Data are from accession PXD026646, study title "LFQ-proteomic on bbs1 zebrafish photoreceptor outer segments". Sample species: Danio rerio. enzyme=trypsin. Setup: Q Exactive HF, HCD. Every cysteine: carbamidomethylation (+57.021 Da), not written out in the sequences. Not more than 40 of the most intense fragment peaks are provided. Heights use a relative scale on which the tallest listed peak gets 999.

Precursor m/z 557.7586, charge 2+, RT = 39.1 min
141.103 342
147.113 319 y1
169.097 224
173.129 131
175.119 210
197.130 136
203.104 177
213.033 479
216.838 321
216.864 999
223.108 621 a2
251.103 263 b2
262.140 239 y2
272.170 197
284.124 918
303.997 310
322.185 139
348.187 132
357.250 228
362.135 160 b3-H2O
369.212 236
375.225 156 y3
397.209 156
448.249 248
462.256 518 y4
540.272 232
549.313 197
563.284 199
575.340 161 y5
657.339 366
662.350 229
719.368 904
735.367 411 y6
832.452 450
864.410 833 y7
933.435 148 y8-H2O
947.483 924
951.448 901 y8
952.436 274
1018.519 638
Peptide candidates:
  YSECISLDK: confident, 99%
Modified residues: only the fixed ones | Chemical formula: C47H75N11O18S | Calculated monoisotopic mass: 1113.5012 Da | Precursor mass error: +1.3 ppm | Explained intensity: 32% | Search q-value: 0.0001 | Protein match: P-type phospholipid transporter (abca4b, F1R045) | Location: 516-524 | Observed mass: 1113.503 Da | Order not fixed by the main ion series: none